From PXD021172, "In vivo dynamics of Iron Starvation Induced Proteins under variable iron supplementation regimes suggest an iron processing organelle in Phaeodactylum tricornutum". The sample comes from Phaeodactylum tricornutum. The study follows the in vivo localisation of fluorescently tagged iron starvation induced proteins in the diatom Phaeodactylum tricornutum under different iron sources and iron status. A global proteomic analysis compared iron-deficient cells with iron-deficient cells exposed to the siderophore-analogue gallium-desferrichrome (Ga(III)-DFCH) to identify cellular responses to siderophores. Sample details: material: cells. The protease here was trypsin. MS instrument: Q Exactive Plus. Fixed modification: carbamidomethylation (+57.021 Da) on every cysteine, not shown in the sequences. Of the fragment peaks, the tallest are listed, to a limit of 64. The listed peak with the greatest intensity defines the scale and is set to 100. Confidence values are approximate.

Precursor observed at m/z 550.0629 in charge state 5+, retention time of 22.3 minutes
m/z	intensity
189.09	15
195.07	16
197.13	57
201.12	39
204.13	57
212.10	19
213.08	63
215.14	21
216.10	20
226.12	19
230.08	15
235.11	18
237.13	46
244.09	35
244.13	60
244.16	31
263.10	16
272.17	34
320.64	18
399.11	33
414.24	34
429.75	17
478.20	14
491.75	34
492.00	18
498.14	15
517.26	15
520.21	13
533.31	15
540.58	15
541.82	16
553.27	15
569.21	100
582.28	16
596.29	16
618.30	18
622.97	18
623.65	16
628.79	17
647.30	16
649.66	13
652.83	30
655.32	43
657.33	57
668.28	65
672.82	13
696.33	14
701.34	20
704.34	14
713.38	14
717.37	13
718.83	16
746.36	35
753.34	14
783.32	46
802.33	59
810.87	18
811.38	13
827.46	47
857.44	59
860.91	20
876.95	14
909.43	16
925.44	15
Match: VHDCGVDPDNGDNHKVEIREDVVK
Reliability: probable
Precursor error: +0.2 ppm; Explained intensity: 20%; Bonds covered: 6 of 23; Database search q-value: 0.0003; Order not shown by the fragments: V1-H2, D3-G5, D9-E17, I18-K24
Fragment assignments: 237.13 -> b2; 429.75 -> y7(2+); 569.21 -> b5; 622.97 -> y16(3+); 655.32 -> y17(3+); 668.28 -> b6; 783.32 -> b7; 925.44 -> y16-NH3(2+)